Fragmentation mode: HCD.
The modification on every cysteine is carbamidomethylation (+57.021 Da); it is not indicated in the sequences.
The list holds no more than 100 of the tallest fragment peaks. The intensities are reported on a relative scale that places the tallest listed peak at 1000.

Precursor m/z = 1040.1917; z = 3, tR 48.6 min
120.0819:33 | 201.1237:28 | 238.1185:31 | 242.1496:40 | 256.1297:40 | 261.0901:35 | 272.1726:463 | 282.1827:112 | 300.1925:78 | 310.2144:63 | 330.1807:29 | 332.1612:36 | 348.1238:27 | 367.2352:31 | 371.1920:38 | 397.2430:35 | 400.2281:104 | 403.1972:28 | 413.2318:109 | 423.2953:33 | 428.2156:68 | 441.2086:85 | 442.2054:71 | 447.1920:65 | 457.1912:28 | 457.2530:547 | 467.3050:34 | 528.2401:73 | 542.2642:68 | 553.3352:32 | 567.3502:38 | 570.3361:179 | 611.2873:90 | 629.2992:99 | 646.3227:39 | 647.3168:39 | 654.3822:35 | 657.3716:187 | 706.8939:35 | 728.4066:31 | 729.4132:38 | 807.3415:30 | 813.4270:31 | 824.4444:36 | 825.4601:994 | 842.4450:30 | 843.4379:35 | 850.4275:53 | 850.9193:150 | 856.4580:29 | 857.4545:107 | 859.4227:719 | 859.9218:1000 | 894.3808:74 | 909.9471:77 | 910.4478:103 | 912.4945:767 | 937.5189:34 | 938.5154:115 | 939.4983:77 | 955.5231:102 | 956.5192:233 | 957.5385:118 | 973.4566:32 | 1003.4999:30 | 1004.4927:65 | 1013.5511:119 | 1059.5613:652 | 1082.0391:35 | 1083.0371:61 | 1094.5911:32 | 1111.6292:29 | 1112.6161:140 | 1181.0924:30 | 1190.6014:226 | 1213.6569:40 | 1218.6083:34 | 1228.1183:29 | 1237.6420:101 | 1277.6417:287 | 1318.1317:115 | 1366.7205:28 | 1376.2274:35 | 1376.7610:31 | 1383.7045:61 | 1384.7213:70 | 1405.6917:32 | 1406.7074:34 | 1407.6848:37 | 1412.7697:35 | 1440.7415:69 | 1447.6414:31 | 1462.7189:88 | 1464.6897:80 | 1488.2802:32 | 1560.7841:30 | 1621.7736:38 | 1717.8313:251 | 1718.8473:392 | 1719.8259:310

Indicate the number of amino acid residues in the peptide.
31 amino acid residues.

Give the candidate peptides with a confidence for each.
ISVMQ(+0.98)SPLVGVTSTPGTGQSMFSPASIGQPR
Assignment confidence: confident, 99%
Runners-up: none in contention

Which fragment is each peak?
[(272.1726, "y2"), (400.2281, "y3"), (457.2530, "y4"), (570.3361, "y5"), (657.3716, "y6"), (728.4066, "y7"), (825.4601, "y8"), (413.2318, "y8^2"), (912.4945, "y9"), (1059.5613, "y10"), (1190.6014, "y11"), (1277.6417, "y12"), (1405.6917, "y13"), (1462.7189, "y14"), (1717.8313, "y17"), (859.4227, "y17^2"), (909.9471, "y18^2"), (1082.0391, "y22^2"), (201.1237, "b2"), (300.1925, "b3"), (647.3168, "b6"), (857.4545, "b8"), (956.5192, "b9"), (1013.5511, "b10"), (1112.6161, "b11"), (1213.6569, "b12"), (850.4275, "y17-18^2"), (850.9193, "y17-17^2"), (1228.1183, "y25-17^2"), (282.1827, "b3-18"), (542.2642, "b5-18"), (629.2992, "b6-18"), (938.5154, "b9-18"), (939.4983, "b9-17"), (1094.5911, "b11-18"), (1383.7045, "b14-18"), (1384.7213, "b14-17"), (238.1185, "internal TPG-18"), (256.1297, "internal TPG"), (261.0901, "internal MQ(+0.98)"), (310.2144, "internal PLV"), (332.1612, "internal FSP"), (348.1238, "internal MQ(+0.98)S"), (367.2352, "internal PLVG"), (397.2430, "internal SPLV"), (403.1972, "internal FSPA"), (441.2086, "internal PGTGQ"), (447.1920, "internal SVMQ(+0.98)"), (528.2401, "internal PGTGQS"), (567.3502, "internal PLVGVT"), (120.0819, "imm. F"), (859.9218, "y17^2 13C"), (910.4478, "y18^2 13C"), (1718.8473, "y17 13C")]

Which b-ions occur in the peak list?
b2, b3, b6, b8, b9, b10, b11 and b12.